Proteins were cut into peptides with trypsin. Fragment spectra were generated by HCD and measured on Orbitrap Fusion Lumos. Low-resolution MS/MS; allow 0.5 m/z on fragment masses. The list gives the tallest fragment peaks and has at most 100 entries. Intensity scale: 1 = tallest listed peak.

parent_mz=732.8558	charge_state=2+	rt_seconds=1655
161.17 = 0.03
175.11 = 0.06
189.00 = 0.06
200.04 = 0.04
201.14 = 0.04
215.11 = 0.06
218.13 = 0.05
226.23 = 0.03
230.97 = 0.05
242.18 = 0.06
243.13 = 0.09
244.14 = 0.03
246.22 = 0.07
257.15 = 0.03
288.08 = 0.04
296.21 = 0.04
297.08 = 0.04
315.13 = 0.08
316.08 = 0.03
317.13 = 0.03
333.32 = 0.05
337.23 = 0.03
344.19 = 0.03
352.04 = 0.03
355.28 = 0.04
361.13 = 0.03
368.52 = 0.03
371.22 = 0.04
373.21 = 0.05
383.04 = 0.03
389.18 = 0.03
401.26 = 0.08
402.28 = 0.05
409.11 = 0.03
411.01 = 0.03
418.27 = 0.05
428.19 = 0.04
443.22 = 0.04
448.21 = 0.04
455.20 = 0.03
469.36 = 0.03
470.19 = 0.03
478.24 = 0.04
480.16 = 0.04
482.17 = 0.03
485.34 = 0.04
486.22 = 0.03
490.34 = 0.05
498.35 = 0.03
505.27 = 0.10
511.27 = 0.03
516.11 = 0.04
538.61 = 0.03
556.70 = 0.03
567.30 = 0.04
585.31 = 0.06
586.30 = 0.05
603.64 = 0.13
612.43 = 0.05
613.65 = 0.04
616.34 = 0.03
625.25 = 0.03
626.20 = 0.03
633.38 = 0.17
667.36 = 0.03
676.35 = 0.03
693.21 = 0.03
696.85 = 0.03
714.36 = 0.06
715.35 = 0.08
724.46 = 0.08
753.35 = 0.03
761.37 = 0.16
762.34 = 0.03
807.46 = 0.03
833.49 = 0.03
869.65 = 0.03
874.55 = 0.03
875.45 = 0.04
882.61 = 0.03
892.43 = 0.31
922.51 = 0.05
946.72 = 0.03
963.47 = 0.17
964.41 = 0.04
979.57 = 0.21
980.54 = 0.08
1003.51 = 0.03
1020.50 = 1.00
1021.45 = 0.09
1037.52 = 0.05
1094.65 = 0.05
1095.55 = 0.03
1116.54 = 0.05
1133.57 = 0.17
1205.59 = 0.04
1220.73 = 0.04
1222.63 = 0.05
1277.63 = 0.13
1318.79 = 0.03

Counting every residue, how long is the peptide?
A total of 12 residues.

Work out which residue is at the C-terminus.
The residue is lysine (K).

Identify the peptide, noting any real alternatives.
#1 LEQDPEKFEMAK, confident

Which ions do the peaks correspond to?
201.14 y(2)-NH3 | 215.11 a(2) | 218.13 y(2) | 243.13 b(2) | 371.22 b(3) | 478.24 y(4) | 625.25 y(5) | 753.35 y(6) | 979.57 y(8) | 980.54 y(8) iso1 | 1094.65 y(9) | 1095.55 y(9) iso1 | 1116.54 b(9) | 1205.59 y(10)-NH3 | 1222.63 y(10)

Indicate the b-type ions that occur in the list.
b2, b3 and b9.

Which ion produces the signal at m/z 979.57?
m/z 979.57: y(8), the last 8 residues (PEKFEMAK), charge 1+.

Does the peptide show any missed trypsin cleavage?
Missed cleavage count: 1; located after K7.

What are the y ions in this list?
y2, y4, y5, y6, y8, y9 and y10.